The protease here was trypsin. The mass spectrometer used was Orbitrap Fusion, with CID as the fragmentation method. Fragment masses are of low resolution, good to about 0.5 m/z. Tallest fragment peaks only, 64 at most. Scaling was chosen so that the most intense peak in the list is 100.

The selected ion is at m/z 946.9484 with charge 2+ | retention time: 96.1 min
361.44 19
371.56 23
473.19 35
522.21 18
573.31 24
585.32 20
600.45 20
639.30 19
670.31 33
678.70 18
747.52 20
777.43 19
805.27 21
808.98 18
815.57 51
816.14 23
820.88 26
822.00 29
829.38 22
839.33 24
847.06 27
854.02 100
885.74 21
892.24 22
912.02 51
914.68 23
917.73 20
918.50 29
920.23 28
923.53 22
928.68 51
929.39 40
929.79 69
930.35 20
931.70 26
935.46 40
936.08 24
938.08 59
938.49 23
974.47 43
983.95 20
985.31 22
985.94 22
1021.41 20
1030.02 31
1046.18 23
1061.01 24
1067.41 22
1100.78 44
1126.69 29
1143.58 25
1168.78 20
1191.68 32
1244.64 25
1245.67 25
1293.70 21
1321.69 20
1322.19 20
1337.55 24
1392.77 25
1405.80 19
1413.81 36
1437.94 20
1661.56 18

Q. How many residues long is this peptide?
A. 18 residues in total.

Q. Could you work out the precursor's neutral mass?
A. M = (m/z − 1.00728) × 2 = 1891.882 Da.

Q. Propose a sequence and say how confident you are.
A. SVSSQC[Carbamidomethyl]GSADVLEELGVR
Reliability: almost certain, 99%

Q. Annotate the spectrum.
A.
y16(2+) 854.02
parent-H2O(2+) 938.08
y7 815.57
y10 1100.78
b12 1191.68
y9 1030.02
y12 1244.64
y5 573.31
y8 914.68
b4 361.44